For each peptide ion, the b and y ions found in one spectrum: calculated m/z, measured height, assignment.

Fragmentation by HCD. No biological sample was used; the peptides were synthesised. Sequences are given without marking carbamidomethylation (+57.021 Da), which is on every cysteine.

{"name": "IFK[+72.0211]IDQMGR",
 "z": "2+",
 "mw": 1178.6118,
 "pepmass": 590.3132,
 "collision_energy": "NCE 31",
 "mz_array": [175.119, 232.140, 246.123, 261.160, 363.181, 409.226, 460.237, 461.276, 491.239, 533.771, 606.266, 719.350, 817.445, 919.467, 1066.535],
 "intensity_array": [24, 5, 9, 16, 14, 3, 21, 31, 24, 7, 61, 100, 14, 72, 23],
 "ion": ["y1", "y2", "y4^2", "b2", "y3", "b6^2", "y7^2", "b3", "y4", "y8^2", "y5", "y6", "b6", "y7", "y8"]}

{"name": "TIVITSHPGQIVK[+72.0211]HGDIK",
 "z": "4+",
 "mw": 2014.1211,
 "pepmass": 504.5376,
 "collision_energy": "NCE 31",
 "mz_array": [147.113, 215.139, 260.197, 314.207, 421.907, 432.245, 434.748, 453.756, 467.593, 496.604, 530.286, 567.981, 569.304, 574.327, 583.830, 601.004, 632.356, 700.886, 744.402, 769.420, 794.926, 851.468, 981.573, 1034.563, 1263.706],
 "intensity_array": [74, 100, 64, 15, 4, 5, 1, 5, 5, 8, 7, 25, 22, 10, 5, 2, 19, 14, 20, 15, 69, 17, 9, 3, 10],
 "ion": ["y1", "b2", "y2", "b3", "y11^3", "y4", "y7^2", "b9^2", "y12^3", "y13^3", "y14^3", "y15^3", "y5", "b11^2", "y10^2", "y16^3", "y11^2", "y12^2", "y13^2", "y6", "y14^2", "y15^2", "y8", "b10", "y11"]}

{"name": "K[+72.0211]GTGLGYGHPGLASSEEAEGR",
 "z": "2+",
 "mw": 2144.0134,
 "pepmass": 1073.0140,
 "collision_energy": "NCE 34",
 "mz_array": [175.119, 232.140, 561.263, 864.369, 935.406, 943.463, 1105.512, 1202.565, 1339.624, 1396.645],
 "intensity_array": [8, 8, 6, 12, 13, 15, 7, 100, 8, 14],
 "ion": ["y1", "y2", "y5", "y8", "y9", "b9", "y11", "y12", "y13", "y14"]}

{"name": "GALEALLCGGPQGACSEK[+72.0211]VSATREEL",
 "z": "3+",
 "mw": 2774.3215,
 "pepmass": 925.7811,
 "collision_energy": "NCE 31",
 "mz_array": [129.066, 132.102, 371.193, 403.206, 442.230, 546.288, 555.314, 617.320, 647.336, 668.398, 718.373, 805.405, 868.910, 885.450, 904.473, 1104.589, 1193.578, 1224.604, 1233.632, 1267.597, 1320.664, 1947.908],
 "intensity_array": [18, 7, 61, 10, 20, 27, 37, 2, 21, 10, 12, 100, 20, 3, 52, 33, 6, 3, 8, 18, 18, 7],
 "ion": ["b2", "y1", "b4", "y7^2", "b5", "y4", "b6", "y10^2", "y5", "b7", "y6", "y7", "y15^2", "b9", "y8", "y9", "b23^2", "b13", "y10", "y23^2", "y11", "y18"]}

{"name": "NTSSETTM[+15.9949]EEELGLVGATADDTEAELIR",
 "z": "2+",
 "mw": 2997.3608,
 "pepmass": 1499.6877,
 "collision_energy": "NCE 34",
 "mz_array": [175.119, 216.098, 401.287, 601.367, 831.457, 946.484, 1061.511, 1132.548, 1233.596, 1304.633, 1361.654, 1460.723, 1630.828],
 "intensity_array": [58, 22, 28, 27, 33, 31, 20, 21, 25, 19, 100, 55, 31],
 "ion": ["y1", "b2", "y3", "y5", "y7", "y8", "y9", "y10", "y11", "y12", "y13", "y14", "y16"]}

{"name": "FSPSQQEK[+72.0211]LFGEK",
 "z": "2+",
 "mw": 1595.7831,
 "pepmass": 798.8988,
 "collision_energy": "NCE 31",
 "mz_array": [147.113, 235.108, 276.155, 333.177, 419.193, 480.245, 559.280, 593.329, 675.310, 681.849, 725.365, 793.445, 922.488, 1004.468, 1050.547, 1178.605, 1265.637],
 "intensity_array": [100, 38, 27, 41, 12, 45, 1, 27, 2, 11, 6, 26, 19, 2, 28, 7, 1],
 "ion": ["y1", "b2", "y2", "y3", "b4", "y4", "b9^2", "y5", "b6", "y11^2", "y12^2", "y6", "y7", "b8", "y8", "y9", "y10"]}

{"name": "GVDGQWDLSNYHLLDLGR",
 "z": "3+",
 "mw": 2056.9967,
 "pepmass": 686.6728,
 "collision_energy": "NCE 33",
 "mz_array": [157.097, 175.119, 232.140, 272.124, 329.146, 345.224, 412.243, 460.251, 573.336, 594.312, 650.854, 686.420, 708.367, 801.407, 823.478, 951.461, 986.542, 1100.585, 1187.617, 1300.701, 1415.728],
 "intensity_array": [50, 99, 19, 21, 15, 100, 9, 36, 46, 23, 30, 54, 38, 21, 63, 8, 28, 24, 48, 25, 19],
 "ion": ["b2", "y1", "y2", "b3", "b4", "y3", "y7^2", "y4", "y5", "y10^2", "y11^2", "y6", "y12^2", "y13^2", "y7", "y16^2", "y8", "y9", "y10", "y11", "y12"]}